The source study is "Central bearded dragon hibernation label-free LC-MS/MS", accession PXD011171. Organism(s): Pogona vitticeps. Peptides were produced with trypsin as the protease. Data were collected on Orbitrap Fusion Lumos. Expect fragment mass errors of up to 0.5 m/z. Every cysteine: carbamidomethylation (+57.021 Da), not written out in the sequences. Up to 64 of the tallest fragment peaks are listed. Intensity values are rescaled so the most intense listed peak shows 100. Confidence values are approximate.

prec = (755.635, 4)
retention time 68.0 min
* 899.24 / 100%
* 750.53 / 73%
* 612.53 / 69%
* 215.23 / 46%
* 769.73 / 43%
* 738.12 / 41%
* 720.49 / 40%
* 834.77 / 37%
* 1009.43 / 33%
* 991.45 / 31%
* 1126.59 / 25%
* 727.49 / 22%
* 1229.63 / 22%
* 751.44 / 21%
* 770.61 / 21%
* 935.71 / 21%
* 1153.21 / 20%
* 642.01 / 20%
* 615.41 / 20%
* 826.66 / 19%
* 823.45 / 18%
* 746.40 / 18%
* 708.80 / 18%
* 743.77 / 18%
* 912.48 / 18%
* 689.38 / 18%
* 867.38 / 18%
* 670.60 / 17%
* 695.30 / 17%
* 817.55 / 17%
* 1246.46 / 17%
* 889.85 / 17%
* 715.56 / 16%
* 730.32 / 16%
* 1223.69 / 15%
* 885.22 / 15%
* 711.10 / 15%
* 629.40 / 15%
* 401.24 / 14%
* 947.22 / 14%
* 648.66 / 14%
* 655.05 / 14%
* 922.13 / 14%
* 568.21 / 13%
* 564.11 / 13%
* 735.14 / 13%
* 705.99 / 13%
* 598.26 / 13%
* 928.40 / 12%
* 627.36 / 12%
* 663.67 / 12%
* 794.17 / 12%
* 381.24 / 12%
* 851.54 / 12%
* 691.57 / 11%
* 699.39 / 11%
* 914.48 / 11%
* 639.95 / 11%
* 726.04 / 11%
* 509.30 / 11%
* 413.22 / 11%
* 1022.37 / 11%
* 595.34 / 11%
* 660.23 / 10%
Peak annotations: b14²⁺ 899.24, y10²⁺ 612.53, y2 215.23, b12²⁺ 769.73, b11²⁺ 720.49, b13²⁺ 834.77, y9 1126.59, b9 1229.63, b19²⁺ 1153.21, b9²⁺ 615.41, b5 689.38, b6 817.55, b20²⁺ 1246.46, y5 715.56, y10 1223.69, y3 401.24, b7 914.48
Possible peptides:
1. KM(+15.99)VQWKPWEPLVEEPPADQWKWPV - 0.98
Modified residues: oxidation on M2 | Molecular formula: C145H207N33O36S | Calculated monoisotopic mass: 3018.5102 Da | Neutral mass: 3018.511 Da